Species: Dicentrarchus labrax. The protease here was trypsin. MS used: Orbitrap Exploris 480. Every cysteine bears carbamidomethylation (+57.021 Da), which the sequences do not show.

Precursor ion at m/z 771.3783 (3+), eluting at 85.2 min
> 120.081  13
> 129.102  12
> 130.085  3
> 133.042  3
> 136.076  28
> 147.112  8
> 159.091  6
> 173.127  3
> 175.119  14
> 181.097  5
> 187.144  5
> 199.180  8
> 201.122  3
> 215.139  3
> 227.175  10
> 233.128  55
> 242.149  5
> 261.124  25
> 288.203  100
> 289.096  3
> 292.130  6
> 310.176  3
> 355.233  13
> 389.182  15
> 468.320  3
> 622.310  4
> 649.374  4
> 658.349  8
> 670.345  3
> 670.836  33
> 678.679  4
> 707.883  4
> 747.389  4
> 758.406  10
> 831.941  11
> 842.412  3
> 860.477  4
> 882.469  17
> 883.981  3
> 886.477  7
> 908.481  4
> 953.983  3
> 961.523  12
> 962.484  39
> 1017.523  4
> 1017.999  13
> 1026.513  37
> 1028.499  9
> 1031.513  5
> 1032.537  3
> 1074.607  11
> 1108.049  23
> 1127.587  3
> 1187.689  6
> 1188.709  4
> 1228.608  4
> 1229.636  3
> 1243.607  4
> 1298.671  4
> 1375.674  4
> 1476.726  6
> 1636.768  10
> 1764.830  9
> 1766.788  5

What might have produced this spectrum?
PYQCTFTVWSRPWLSDIR
Posterior probability: 0.99

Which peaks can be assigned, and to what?
175.119: y1+
288.203: y2+
886.477: y7+
658.349: y10++
707.883: y11++
758.406: y12++
831.941: y13++
882.469: y14++
962.484: y15++
1026.513: y16++
1108.049: y17++
261.124: b2+
389.182: b3+
1298.671: y10-NH3+
1017.999: y16-NH3++
233.128: a2+
173.127: int TV-CO
201.122: int TV
289.096: int QC
292.130: int YQ
120.081: imm. F
133.042: imm. C(cam)
136.076: imm. Y
159.091: imm. W

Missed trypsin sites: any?
It has none.